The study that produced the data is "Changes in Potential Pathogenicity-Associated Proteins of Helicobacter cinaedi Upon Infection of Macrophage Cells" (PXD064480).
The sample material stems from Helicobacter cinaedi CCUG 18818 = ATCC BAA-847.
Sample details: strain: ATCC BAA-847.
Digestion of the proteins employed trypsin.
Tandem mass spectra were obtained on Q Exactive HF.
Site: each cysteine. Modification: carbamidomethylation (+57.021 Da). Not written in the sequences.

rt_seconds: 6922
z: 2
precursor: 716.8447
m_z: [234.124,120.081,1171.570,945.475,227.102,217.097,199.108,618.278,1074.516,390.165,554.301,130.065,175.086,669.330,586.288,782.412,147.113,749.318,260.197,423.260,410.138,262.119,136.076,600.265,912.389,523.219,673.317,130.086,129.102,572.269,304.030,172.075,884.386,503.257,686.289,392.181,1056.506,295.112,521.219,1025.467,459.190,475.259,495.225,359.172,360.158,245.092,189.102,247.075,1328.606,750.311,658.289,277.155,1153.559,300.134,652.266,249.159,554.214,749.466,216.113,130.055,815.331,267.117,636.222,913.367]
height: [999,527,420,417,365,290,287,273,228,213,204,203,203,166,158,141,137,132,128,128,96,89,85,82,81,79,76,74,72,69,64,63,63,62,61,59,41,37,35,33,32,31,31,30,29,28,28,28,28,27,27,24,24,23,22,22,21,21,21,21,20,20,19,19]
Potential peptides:
* NFPEYLDMYLK (0.99)
PTMs: none | Precursor error: +0.3 ppm | Share of listed intensity explained: 76% | Backbone bonds with an ion: 9 of 10 | Order taken from the database: N1-F2
Peak annotations:
mz,ion
147.11,y1
260.20,y2
423.26,y3
554.30,y4
669.33,y5
782.41,y6
945.48,y7
1074.52,y8
1171.57,y9
586.29,y9(2+)
262.12,b2
359.17,b3
129.10,y1-H2O
130.09,y1-NH3
1056.51,y8-H2O
1153.56,y9-H2O
245.09,b2-NH3
234.12,a2
199.11,PE-CO internal
227.10,PE internal
247.08,DM internal
249.16,YL-CO internal
267.12,MY-CO internal
277.16,YL internal
295.11,MY internal
360.16,LDM internal
390.17,PEY internal
392.18,YLD internal
410.14,DMY internal
523.22,YLDM internal
618.28,PEYLD internal
749.32,PEYLDM internal
120.08,immonium F
136.08,immonium Y